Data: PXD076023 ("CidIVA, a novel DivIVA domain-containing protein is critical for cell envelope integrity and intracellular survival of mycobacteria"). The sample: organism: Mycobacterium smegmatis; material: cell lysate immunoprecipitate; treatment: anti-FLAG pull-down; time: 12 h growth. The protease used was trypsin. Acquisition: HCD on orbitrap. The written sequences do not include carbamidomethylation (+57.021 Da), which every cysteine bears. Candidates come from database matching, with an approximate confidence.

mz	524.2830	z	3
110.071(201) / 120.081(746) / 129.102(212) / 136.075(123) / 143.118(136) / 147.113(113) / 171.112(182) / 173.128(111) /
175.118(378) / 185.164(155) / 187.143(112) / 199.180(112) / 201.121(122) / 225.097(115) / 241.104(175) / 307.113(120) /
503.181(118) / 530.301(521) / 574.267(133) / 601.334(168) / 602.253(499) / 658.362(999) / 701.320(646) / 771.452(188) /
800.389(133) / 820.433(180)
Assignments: y(1) (175.118) | y(6) (530.301) | y(7) (601.334) | y(8) (658.362) | b(2) (225.097) | b(4) (503.181) | b(5) (602.253) | b(6) (701.320) | b(7) (800.389) | int(IG-CO) (143.118) | int(IG) (171.112) | Imm-H (110.071) | Imm-Y (136.075)
Sequence: HSYDVVVIGAGGAGLR (confident, 99%)
Mass error: +0.5 ppm | Bond coverage: 9 of 15 | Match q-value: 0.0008 | Precursor neutral mass: 1569.827 Da | Residues whose order the peaks leave open: H1-S2, Y3-D4, G11-L15